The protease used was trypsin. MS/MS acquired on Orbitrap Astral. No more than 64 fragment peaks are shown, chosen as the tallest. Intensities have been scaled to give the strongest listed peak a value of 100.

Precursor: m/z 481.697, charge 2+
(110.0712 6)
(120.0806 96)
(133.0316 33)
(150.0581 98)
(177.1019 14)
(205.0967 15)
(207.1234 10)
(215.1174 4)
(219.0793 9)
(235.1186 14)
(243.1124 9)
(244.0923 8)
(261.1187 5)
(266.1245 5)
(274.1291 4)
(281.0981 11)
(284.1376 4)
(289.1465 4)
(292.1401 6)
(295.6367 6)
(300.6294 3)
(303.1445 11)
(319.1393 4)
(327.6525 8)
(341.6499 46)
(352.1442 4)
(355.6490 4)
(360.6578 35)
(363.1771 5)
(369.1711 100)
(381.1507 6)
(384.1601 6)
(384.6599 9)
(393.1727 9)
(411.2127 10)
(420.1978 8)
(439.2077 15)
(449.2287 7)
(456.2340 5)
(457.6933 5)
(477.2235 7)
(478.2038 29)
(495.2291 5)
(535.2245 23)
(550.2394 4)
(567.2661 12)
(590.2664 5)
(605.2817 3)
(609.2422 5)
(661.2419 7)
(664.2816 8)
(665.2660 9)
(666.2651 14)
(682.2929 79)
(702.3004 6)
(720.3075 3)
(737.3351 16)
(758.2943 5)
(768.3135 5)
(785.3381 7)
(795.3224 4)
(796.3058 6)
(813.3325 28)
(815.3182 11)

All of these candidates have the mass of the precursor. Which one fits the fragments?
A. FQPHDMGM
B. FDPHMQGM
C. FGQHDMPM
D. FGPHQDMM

Option D, FGPHQDMM. A count of matched b and y ions gives 3 for A, 3 for B, 5 for C and 12 for D.

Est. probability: 99%
What each peak is:
Imm-H: 110.0712
Imm-F: 120.0806
y1: 150.0581
a2: 177.1019
b2: 205.0967
internal PH-28: 207.1234
internal PH: 235.1186
internal QD: 244.0923
internal HQ: 266.1245
y2: 281.0981
b5^2: 284.1376
internal GPH: 292.1401
b6^2: 341.6499
internal PHQ: 363.1771
internal HQD: 381.1507
a4: 411.2127
internal GPHQ: 420.1978
b4: 439.2077
internal PHQD: 478.2038
b5-17: 550.2394
b5: 567.2661
internal PHQDM: 609.2422
y5: 661.2419
b6-18: 664.2816
b6-17: 665.2660
b6: 682.2929
y6: 758.2943
a7: 785.3381
b7-18: 795.3224
b7-17: 796.3058
b7: 813.3325
y7: 815.3182